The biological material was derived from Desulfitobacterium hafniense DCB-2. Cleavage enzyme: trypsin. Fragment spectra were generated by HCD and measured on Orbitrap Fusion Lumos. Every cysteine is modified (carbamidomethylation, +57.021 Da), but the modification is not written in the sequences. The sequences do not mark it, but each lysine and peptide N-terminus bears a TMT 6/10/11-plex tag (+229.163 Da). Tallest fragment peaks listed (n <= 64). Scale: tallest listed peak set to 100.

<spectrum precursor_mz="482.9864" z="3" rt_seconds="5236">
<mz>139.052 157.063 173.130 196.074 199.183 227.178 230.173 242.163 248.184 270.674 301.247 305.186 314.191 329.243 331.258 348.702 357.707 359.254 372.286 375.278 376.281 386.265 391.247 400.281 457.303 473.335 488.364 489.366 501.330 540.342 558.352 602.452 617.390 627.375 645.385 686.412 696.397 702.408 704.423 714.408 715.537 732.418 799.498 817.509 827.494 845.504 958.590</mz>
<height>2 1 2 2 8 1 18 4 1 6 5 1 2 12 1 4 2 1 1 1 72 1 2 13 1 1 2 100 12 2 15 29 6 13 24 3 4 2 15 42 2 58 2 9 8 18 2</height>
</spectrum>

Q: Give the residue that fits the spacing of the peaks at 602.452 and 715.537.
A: They sit 113.085 apart, and that matches leucine or isoleucine (L/I) (residue mass 113.084).

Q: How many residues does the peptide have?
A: 10 residues in total.

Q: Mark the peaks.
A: 489.366 -> y2, 376.281 -> y1, 732.418 -> b6, 714.408 -> b6-H2O, 602.452 -> y3, 645.385 -> b5, 845.504 -> b7, 230.173 -> whole tag, 704.423 -> a6, 558.352 -> b4, 627.375 -> b5-H2O, 400.281 -> b2, 501.330 -> b3, 329.243 -> b1, 817.509 -> a7, 199.183 -> internal LI-CO, 827.494 -> b7-H2O, 617.390 -> a5, 301.247 -> a1, 715.537 -> y4, 958.590 -> b8, 540.342 -> b4-H2O, 359.254 -> y1-NH3, 227.178 -> internal LI, 473.335 -> a3, 372.286 -> a2

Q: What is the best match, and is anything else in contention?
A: VATGSSLIIK - 99%